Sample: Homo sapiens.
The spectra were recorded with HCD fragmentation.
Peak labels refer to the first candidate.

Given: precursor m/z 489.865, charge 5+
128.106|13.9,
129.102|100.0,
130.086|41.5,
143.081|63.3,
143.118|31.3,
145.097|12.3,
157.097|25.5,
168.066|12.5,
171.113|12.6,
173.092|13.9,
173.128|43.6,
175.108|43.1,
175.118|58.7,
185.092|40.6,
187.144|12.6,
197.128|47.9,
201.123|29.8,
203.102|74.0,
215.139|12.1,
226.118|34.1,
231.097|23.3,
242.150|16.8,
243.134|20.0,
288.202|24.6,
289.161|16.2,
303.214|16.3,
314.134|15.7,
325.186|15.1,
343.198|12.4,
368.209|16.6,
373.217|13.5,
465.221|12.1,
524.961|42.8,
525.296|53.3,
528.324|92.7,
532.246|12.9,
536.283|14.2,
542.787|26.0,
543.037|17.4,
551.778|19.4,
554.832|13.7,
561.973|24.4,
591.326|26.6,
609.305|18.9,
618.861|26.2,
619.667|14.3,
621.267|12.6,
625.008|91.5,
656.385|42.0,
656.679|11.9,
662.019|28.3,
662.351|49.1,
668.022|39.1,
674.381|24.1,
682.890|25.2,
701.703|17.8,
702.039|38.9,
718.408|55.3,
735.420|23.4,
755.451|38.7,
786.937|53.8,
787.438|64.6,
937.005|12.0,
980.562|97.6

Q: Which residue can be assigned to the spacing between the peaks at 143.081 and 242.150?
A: Between the peaks lies a gap of 99.069, matching valine (V), for which the residue mass is 99.068.

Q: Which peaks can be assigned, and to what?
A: 175.12 -> y1 +R | 303.21 -> y2 +K | 528.32 -> y4 +PQ | 656.39 -> y5 +Q | 755.45 -> y6 +V | 980.56 -> y8 +PQ | 554.83 -> y9²⁺ +K | 618.86 -> y11²⁺ +GA | 682.89 -> y12²⁺ +Q | 718.41 -> y13²⁺ +A | 786.94 -> y14²⁺ +H | 524.96 -> y14³⁺ | 591.33 -> y16³⁺ +AQ | 937.01 -> y17²⁺ +T | 625.01 -> y17³⁺ | 668.02 -> y18³⁺ +E | 701.70 -> y19³⁺ +T | 143.08 -> b2 +AA | 242.15 -> b3 +V | 343.20 -> b4 +T | 674.38 -> y12-NH3²⁺ | 325.19 -> b4-H2O | 143.12 -> internal AV-CO | 145.10 -> internal TA-CO | 171.11 -> internal AV | 173.09 -> internal TA | 173.13 -> internal VT-CO | 175.11 -> internal TT-CO | 185.09 -> internal TT-H2O | 201.12 -> internal VT | 203.10 -> internal TT | 226.12 -> internal PQ | 231.10 -> internal TE | 465.22 -> internal QHAQ | 525.30 -> y14³⁺+i | 702.04 -> y19³⁺+i | 787.44 -> y14²⁺+i

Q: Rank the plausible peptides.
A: AAVTTETAQHAQGAKPQVQPQKR
Assignment confidence: almost certain

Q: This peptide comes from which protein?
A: Ferrochelatase, mitochondrial (FECH, P22830), residues 43 to 65.

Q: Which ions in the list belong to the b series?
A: b2, b3 and b4.

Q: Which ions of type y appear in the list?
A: y1, y2, y4, y5, y6, y8, y9, y11, y12, y13, y14, y16, y17, y18 and y19.

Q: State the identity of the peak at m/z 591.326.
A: The ion y16³⁺ accounts for m/z 591.326: the last 16 residues (AQHAQGAKPQVQPQKR), charge 3+.